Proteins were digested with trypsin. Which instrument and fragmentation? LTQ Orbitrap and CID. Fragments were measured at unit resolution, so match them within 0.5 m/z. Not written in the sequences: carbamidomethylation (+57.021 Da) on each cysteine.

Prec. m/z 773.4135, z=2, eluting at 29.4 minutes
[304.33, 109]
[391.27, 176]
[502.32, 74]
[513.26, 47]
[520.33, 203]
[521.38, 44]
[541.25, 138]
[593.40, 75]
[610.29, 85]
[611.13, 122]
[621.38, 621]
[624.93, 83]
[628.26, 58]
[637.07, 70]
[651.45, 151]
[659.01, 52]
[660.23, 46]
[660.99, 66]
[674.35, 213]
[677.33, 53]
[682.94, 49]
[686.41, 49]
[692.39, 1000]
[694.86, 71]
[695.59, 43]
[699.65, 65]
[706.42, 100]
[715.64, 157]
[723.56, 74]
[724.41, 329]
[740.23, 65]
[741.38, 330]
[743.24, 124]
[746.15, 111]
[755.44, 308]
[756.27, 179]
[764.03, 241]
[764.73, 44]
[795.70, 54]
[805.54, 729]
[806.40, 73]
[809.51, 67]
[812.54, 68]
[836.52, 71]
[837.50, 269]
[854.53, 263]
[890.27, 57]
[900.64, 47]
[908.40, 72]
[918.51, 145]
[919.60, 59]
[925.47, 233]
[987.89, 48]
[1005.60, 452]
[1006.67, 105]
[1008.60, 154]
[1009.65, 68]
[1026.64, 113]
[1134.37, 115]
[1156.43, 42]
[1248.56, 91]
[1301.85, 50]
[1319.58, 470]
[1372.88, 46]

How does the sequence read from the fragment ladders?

A neutral mass of 1544.812 Da follows from the precursor at m/z 773.4135 with charge 2+.

y series (read from the C-terminus; start 19.018, water plus a proton):
y2 304.33: +285.31 = perhaps E + R, or V + W (order unknown)
y3 391.27: +86.94 = S
y4 520.33: +129.06 = E
y5 621.38: +101.05 = T
y6 692.39: +71.01 = A
y7 805.54: +113.15 = L/I
y8 918.51: +112.97 = L/I
y9 1005.60: +87.09 = S
y10 1134.37: +128.77 = E
y11 1248.56: +114.19 = N
y12 1319.58: +71.02 = A
MH+ - last y ion: 226.24 = perhaps E + P, or L/I + L/I (order unknown)

We read the b series from the N-terminus, starting from a proton (1.007):
b ion 541.25: +540.24 = a stretch of undetermined residues
b ion 628.26: +87.01 = S
b ion 741.38: +113.12 = L/I
b ion 854.53: +113.15 = L/I
b ion 925.47: +70.94 = A
b ion 1026.64: +101.17 = T

From these steps alone: <226.24>ANESLLATES<285.31>. L is written for L/I.

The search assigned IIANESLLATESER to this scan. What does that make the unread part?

II weighs 226.168, for the gap of 226.24.
ER weighs 285.144, for the gap of 285.31.
Peptide mass: 1544.805 Da (calculated).

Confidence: 0.99
Peak assignments: {"304.33": "y2", "391.27": "y3", "502.32": "y4-H2O", "513.26": "a5", "520.33": "y4", "521.38": "y4 M+1", "541.25": "b5", "610.29": "b6-H2O", "621.38": "y5", "624.93": "y11++", "628.26": "b6", "651.45": "y12-H2O++", "674.35": "y6-H2O", "692.39": "y6", "723.56": "b7-H2O", "724.41": "b7-NH3", "741.38": "b7", "805.54": "y7", "806.40": "y7 M+1", "836.52": "b8-H2O", "837.50": "b8-NH3", "854.53": "b8", "900.64": "y8-H2O", "918.51": "y8", "919.60": "y8 M+1", "925.47": "b9", "1005.60": "y9", "1006.67": "y9 M+1", "1008.60": "b10-H2O", "1026.64": "b10", "1134.37": "y10", "1248.56": "y11", "1319.58": "y12"}